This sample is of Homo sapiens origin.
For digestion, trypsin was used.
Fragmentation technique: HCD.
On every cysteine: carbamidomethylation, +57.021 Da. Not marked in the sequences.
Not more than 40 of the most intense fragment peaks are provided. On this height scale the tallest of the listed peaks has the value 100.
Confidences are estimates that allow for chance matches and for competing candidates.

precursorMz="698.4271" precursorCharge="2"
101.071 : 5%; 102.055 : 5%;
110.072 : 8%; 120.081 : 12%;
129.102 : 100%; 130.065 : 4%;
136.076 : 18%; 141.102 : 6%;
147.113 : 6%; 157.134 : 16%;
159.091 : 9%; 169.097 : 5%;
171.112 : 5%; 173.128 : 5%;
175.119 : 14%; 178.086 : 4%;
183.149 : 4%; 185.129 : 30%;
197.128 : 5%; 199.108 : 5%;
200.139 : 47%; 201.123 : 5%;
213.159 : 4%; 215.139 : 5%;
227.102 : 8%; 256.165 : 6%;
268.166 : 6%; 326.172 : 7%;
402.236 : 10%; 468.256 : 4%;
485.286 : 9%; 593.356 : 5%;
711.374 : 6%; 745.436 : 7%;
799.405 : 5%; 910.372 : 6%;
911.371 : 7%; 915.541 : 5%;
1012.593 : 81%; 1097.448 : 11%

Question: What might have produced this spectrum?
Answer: {"ALAKPAVFIPVNR": "confident, 99%"}

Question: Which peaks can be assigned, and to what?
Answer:
120.081	imm. F
157.134	a2
175.119	y1
185.129	b2
256.165	b3
268.166	b6-NH3++
468.256	y4-NH3
485.286	y4
745.436	y6
915.541	y8
1012.593	y9

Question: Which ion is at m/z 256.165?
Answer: You are looking at b3 at m/z 256.165, which corresponds to the first 3 residues (ALA), charge 1+.

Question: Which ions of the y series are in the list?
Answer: y1, y4, y6, y8 and y9.

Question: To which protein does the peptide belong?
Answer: Probable ATP-dependent RNA helicase DHX37 (DHX37, Q8IY37), residues 229 to 241.

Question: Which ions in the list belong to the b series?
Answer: b2 and b3.